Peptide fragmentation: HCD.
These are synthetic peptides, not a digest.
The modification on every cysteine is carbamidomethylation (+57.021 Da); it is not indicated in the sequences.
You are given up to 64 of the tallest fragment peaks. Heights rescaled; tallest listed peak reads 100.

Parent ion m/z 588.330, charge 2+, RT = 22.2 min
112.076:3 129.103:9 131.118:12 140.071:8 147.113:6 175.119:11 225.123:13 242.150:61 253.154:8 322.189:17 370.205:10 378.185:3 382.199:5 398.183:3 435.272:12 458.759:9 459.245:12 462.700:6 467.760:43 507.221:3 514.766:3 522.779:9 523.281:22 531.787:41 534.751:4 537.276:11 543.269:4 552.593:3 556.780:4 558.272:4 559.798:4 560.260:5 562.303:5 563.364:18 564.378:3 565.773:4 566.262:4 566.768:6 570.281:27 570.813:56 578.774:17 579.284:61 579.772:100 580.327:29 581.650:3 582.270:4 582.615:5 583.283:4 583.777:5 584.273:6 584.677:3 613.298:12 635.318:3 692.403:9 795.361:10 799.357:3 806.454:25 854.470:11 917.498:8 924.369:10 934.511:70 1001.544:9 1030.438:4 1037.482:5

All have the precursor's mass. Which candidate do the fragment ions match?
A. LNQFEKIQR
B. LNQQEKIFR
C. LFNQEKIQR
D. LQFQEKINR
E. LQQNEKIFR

Select E (LQQNEKIFR). Count of matched b and y ions: 3 for A, 9 for B, 3 for C, 6 for D and 14 for E.

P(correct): 99%
Labelled peaks: {"y1": 175.119, "b2-NH3": 225.123, "b2": 242.150, "y2": 322.189, "b3": 370.205, "y3": 435.272, "y7-H2O++": 458.759, "y7-NH3++": 459.245, "y7++": 467.760, "y8-H2O++": 522.779, "y8-NH3++": 523.281, "y8++": 531.787, "y4": 563.364, "b5": 613.298, "y5": 692.403, "y6": 806.454, "b7": 854.470, "y7": 934.511, "b8": 1001.544}